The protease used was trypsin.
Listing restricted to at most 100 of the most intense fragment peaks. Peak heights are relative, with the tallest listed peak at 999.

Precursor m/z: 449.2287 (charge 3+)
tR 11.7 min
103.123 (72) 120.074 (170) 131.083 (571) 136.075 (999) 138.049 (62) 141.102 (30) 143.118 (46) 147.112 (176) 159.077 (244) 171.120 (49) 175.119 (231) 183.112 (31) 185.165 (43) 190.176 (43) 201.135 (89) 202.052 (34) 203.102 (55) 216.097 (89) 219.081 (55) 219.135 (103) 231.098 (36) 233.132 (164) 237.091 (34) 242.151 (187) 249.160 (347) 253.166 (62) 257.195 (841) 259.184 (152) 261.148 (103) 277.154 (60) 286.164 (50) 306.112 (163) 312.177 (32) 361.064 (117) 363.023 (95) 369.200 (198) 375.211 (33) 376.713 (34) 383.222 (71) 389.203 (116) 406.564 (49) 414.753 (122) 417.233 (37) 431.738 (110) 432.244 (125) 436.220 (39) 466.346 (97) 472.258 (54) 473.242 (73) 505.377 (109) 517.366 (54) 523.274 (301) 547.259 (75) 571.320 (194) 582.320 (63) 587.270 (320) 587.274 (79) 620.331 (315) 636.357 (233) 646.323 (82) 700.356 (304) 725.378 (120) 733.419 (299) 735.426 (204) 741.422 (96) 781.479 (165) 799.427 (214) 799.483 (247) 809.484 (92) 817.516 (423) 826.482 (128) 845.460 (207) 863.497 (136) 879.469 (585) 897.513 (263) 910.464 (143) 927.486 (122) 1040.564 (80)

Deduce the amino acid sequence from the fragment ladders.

Neutral mass 1344.664 Da (precursor m/z 449.2287, 3+).

From the C-terminus, the y series, with water plus one proton (19.018) as its origin:
y1 175.119: +156.101 = R
y2 312.177: +137.058 = H
y3 369.200: +57.023 = G
y5 587.270: +218.070 = possibly A + M(+15.99), or M + S (order not shown)
y6 700.356: +113.086 = L/I
y7 799.427: +99.071 = V
y8 927.486: +128.059 = Q
y9 1040.564: +113.078 = L/I
The last y ion falls 305.11 short of MH+, which corresponds to an unread stretch

b series | from N-terminus | start H+ (1.007):
b2 159.077: +158.070 = possibly A + S, or G + T (order not shown)
b3 306.112: +147.035 = M(+15.99)
b5 547.259: +241.147 = possibly L/I + Q (order not shown)
b6 646.323: +99.064 = V

That gives <gap 158.070>M[Oxidation]LQVL<gap 218.070>GHR; these steps do not settle the rest. L = Leu or Ile.

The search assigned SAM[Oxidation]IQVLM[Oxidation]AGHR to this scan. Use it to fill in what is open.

158.070: SA, 158.069 by calculation
218.070: M[Oxidation]A, 218.073 by calculation
The peptide's calculated mass is 1344.664 Da.

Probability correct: 99%
Annotation: 175.119 = y1, 312.177 = y2, 369.200 = y3, 587.270 = y5, 700.356 = y6, 799.427 = y7, 927.486 = y8, 1040.564 = y9, 159.077 = b2, 306.112 = b3, 547.259 = b5, 646.323 = b6, 523.274 = y5-CH4SO, 636.357 = y6-CH4SO, 735.426 = y7-CH4SO, 910.464 = y8-NH3, 131.083 = a2